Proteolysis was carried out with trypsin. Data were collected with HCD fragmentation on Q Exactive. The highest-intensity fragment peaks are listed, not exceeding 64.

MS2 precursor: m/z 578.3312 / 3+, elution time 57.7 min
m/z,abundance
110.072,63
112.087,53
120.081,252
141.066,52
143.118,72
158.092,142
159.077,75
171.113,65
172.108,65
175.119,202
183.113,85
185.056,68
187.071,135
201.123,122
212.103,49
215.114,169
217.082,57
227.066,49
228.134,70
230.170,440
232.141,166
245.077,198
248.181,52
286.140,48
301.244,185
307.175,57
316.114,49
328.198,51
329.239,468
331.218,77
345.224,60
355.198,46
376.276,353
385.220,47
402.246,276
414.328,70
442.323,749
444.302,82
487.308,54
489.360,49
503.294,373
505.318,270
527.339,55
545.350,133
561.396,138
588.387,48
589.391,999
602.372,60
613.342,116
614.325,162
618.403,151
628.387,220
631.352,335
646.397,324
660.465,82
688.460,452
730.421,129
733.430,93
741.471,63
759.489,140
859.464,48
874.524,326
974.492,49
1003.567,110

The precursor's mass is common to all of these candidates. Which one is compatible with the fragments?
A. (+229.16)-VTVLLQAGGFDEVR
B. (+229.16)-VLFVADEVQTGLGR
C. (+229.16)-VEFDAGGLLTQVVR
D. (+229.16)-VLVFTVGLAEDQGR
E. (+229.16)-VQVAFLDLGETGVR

Answer B: (+229.16)-VLFVADEVQTGLGR.

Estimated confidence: 0.99
Peak assignments:
ion	m/z
imm(R-NH3)	112.087
imm(F)	120.081
int TG-H2O	141.066
int VA-CO	143.118
y1-NH3+	158.092
int TG	159.077
int VA	171.113
y1+	175.119
int AD	187.071
y2-NH3+	215.114
int DE-CO	217.082
int DE-H2O	227.066
int VQ	228.134
whole tag	230.170
y2+	232.141
int DE	245.077
int VAD	286.140
a1+	301.244
y6-H2O++	307.175
int ADE	316.114
y3-NH3+	328.198
b1+	329.239
y3+	345.224
y4-NH3+	385.220
y4+	402.246
a2+	414.328
b2+	442.323
y5+	503.294
a3+	561.396
b3+	589.391
y6-H2O+	613.342
y6-NH3+	614.325
y6+	631.352
a4+	660.465
b4+	688.460
y7+	730.421
y8+	859.464
b6+	874.524
y9+	974.492
b7+	1003.567